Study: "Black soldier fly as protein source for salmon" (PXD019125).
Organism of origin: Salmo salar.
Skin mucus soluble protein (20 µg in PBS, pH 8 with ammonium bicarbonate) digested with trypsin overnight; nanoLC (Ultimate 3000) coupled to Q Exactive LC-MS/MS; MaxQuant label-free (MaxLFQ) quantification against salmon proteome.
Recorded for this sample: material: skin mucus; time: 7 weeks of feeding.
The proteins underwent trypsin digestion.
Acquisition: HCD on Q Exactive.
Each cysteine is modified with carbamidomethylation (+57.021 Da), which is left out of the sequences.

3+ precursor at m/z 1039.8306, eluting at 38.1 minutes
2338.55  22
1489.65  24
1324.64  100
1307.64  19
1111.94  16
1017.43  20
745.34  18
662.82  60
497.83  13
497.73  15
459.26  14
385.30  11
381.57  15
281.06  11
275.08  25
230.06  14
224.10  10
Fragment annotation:
ion	m/z
b2	275.08
y10^2+	662.82
PPICYN internal	745.34
y7	1017.43
y10	1324.64
Candidate: CNPSVGLICHNKDQGIPPICYNYEIR (60%)